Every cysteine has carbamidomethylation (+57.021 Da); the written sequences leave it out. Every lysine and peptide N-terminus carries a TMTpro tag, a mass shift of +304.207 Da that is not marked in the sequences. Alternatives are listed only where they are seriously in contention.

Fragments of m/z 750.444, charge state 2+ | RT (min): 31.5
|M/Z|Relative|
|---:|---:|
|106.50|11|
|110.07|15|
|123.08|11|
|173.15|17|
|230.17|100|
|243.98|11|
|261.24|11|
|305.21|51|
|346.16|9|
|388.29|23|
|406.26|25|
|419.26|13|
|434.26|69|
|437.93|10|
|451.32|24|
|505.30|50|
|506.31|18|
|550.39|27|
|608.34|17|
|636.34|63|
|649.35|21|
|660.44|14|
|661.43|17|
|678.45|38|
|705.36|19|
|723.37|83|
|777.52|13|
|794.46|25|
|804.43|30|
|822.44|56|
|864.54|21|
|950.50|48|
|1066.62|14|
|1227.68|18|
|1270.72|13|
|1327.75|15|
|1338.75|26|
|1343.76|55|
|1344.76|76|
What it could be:
1. EAMSVQKV, 0.99
Bonds covered: 6 of 7
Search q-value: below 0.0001
Species: Mus musculus
Residues whose order the peaks leave open: K7-V8
Explained peaks: 305.21 [whole tag], 406.26 [a1], 434.26 [b1], 505.30 [b2], 550.39 [y2], 608.34 [a3], 636.34 [b3], 660.44 [y3-H2O], 661.43 [y3-NH3], 678.45 [y3], 705.36 [b4-H2O], 723.37 [b4], 777.52 [y4], 804.43 [b5-H2O], 822.44 [b5], 864.54 [y5], 950.50 [b6], 1066.62 [y7]

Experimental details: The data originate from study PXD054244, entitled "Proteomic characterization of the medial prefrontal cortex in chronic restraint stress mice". Origin (species): Mus musculus. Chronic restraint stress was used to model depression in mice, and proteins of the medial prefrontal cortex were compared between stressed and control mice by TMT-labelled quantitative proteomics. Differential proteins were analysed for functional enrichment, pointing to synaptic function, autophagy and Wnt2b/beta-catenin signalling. Recorded for this sample: material: medial prefrontal cortex. enzyme=trypsin. Measured on Orbitrap Fusion Lumos.